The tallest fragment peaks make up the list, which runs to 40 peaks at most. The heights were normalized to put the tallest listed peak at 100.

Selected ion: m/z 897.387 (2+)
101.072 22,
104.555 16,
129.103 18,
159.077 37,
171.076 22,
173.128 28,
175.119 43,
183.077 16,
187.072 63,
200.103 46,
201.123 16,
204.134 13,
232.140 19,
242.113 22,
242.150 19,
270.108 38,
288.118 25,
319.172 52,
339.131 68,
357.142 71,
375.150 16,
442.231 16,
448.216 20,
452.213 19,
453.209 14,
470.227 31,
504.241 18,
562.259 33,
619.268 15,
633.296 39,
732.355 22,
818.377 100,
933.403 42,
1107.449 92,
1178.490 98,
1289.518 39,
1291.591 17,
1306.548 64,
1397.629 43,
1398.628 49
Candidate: DATSLQAC(pam)DGQANESGR
Estimated confidence: 90%
Modifications: propionamide on C8
Calculated mass: 1792.7646 Da
Explained intensity: 73%
Cleavages seen: 14 of 16
From protein: Glutamyl-tRNA(Gln) amidotransferase subunit A (gatA, Q7WEV1)
Location: 240-256
Measured neutral mass: 1792.759 Da
Residues the ladder does not order: D1-A2, G10-Q11
Peaks accounted for:
  101.072 imm. Q
  159.077 a2
  173.128 int SL-CO
  175.119 y1
  187.072 b2
  200.103 int QA
  201.123 int SL
  232.140 y2
  242.150 int LQ
  270.108 b3-H2O
  288.118 b3
  319.172 y3
  357.142 b4-H2O
  375.150 b4
  448.216 y4
  470.227 b5-H2O
  562.259 y5
  633.296 y6
  818.377 y8
  933.403 y9
  1107.449 y10
  1178.490 y11
  1289.518 y12-NH3
  1306.548 y12

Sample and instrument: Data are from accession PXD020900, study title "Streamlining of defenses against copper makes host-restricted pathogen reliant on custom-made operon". Organism(s): Bordetella bronchiseptica. Sample details: material: cells; medium: Stainer-Scholte medium. Proteolysis: trypsin. The instrument was Q Exactive.